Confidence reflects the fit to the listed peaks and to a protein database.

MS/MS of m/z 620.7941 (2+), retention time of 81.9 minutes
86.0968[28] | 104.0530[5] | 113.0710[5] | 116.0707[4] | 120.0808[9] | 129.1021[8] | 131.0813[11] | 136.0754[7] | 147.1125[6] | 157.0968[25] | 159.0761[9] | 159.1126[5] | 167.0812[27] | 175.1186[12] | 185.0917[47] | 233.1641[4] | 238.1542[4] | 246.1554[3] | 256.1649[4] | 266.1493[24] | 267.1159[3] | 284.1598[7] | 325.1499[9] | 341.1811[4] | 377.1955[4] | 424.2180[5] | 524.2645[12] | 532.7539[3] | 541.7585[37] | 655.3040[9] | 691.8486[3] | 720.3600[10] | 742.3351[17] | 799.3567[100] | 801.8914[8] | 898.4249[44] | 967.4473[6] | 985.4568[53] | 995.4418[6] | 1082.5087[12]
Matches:
1. ASPSVGSMFMAR, high, 99%
Precursor error: -0.3 ppm | Bond coverage: 10 of 11 | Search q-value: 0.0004 | From protein: Keratin 5 (LOC115584555, A0A671UA90) | Protein positions: 61-72 | Taxon: Sparus aurata | Observed mass: 1239.574 Da | Peptide ends: one end was not made by the enzyme | Stretches of unproven order: A1-S2
Identified fragments: 799.36 y7, 985.46 y9, 185.09 int(SP), 898.42 y8, 541.76 y10²⁺, 167.08 int(SP-H2O), 157.10 int(VG), 266.15 int(PSV-H2O), 742.34 y6, 175.12 y1, 1082.51 y10, 524.26 y4, 131.08 a2, 325.15 b4-H2O, 120.08 imm. F, 159.08 b2, 655.30 y5, 129.10 int(VG-CO), 284.16 int(PSV), 967.45 y9-H2O, 104.05 imm. M, 424.22 b5-H2O, 377.20 y3, 341.18 int(PSVG), 246.16 y2, 532.75 y10-H2O²⁺

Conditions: This sample is of Sparus aurata origin. The sample: material: skin mucus; treatment: hypoxia. Digestion was done with trypsin. For these measurements the instrument was Q Exactive.